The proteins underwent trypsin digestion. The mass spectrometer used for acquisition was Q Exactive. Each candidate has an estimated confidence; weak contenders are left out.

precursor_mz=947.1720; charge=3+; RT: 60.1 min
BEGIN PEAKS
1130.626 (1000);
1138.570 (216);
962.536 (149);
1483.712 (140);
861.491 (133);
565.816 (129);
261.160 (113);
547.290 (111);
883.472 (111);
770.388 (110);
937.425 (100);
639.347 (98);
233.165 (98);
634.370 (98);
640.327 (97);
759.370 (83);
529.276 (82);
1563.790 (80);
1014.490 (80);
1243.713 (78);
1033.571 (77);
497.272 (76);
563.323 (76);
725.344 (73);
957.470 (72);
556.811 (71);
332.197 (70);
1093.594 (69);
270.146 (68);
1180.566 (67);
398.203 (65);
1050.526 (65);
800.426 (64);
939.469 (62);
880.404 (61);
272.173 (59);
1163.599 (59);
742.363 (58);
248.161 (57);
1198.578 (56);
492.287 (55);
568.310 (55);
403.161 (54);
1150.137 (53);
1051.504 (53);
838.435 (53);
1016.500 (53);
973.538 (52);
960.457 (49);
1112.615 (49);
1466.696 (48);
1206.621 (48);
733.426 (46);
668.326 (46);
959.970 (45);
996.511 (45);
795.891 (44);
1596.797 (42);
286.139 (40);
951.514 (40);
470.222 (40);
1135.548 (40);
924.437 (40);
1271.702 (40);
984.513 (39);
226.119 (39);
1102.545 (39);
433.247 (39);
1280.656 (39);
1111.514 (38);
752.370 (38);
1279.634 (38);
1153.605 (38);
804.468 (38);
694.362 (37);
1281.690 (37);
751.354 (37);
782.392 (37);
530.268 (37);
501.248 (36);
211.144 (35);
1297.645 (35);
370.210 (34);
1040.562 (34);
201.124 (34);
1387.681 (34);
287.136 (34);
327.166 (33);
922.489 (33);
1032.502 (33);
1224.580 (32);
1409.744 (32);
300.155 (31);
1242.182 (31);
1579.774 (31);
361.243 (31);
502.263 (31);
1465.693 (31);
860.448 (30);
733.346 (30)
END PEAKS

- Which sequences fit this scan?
  FIATNPDPTGPSVEGLLPATGAVAAMITK
Assignment confidence: 0.99

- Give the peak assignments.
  [(248.16, "y2"), (361.24, "y3"), (492.29, "y4"), (563.32, "y5"), (733.43, "y7"), (804.47, "y8"), (861.49, "y9"), (962.54, "y10"), (1033.57, "y11"), (1130.63, "y12"), (565.82, "y12(2+)"), (1243.71, "y13"), (860.45, "y27(3+)"), (261.16, "b2"), (332.20, "b3"), (433.25, "b4"), (547.29, "b5"), (759.37, "b7"), (957.47, "b9"), (1014.49, "b10"), (1198.58, "b12"), (1297.65, "b13"), (1483.71, "b15"), (1596.80, "b16"), (1112.62, "y12-H2O"), (556.81, "y12-H2O(2+)"), (529.28, "b5-H2O"), (530.27, "b5-NH3"), (1180.57, "b12-H2O"), (1279.63, "b13-H2O"), (1465.69, "b15-H2O"), (1466.70, "b15-NH3"), (1579.77, "b16-NH3"), (233.17, "a2"), (211.14, "internal LP"), (270.15, "internal PAT"), (286.14, "internal VEG"), (287.14, "internal ATN"), (300.16, "internal EGL"), (327.17, "internal PATG"), (398.20, "internal PATGA"), (470.22, "internal PSVEG"), (497.27, "internal PATGAV")]